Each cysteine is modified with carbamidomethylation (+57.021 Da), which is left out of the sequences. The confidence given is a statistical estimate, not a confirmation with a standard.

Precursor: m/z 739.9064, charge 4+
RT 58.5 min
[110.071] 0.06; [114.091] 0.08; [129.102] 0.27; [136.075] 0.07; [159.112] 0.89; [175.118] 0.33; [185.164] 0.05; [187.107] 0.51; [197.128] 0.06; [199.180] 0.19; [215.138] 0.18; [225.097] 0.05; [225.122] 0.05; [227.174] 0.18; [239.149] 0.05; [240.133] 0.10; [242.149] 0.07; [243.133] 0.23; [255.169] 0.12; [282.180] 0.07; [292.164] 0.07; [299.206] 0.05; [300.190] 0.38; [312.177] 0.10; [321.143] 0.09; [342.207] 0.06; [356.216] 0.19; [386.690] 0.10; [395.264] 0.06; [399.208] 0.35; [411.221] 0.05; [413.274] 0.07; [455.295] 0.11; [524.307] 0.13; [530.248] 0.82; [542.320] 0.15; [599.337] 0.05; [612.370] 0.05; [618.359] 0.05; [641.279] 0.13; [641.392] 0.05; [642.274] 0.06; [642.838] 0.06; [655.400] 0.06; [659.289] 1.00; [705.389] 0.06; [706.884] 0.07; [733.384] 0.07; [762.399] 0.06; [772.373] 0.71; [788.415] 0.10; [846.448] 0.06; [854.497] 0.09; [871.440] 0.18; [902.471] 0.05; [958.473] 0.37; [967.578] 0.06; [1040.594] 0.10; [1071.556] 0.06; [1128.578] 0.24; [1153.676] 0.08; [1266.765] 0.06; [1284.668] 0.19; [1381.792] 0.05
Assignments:
y1+ +R: 175.12
y2+ +H: 312.18
y3+ +S: 399.21
y4+ +M: 530.25
y5+ +E: 659.29
y6+ +L: 772.37
y6++: 386.69
y7+ +V: 871.44
y8+ +S: 958.47
y9+ +I: 1071.56
y10+ +G: 1128.58
y12+ +GV: 1284.67
y12++: 642.84
y13++ +K: 706.88
y14++ +Y: 788.42
y16++ +LD: 902.47
b2+ +SV: 187.11
b3+ +L: 300.19
b4+ +L: 413.27
b5+ +E: 542.32
b6+ +I: 655.40
b9+ +QKE: 1040.59
b10+ +L: 1153.68
b11+ +L: 1266.77
b12+ +D: 1381.79
y5-H2O+: 641.28
y5-H2O++: 321.14
b3-H2O+: 282.18
b4-H2O+: 395.26
b5-H2O+: 524.31
a2+: 159.11
internal-LL-CO: 199.18
internal-LE-CO: 215.14
internal-SH: 225.10
internal-LE-H2O: 225.12
internal-LL: 227.17
internal-IQ: 242.15
internal-LE: 243.13
internal-YK: 292.16
internal-LLE: 356.22
immonium H: 110.07
immonium Y: 136.08
Interpretation: SVLLEIQKELLDYKGVGISVLEMSHR (prob. 0.99)
Modifications: none | Elemental formula: C132H222N34O40S | Share of listed intensity explained: 84% | From protein: Phosphoserine aminotransferase (PSAT1, Q9Y617) | Position in protein: 20-45 | Neutral mass: 2955.596 Da

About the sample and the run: Sample species: Homo sapiens. Fragmentation by HCD.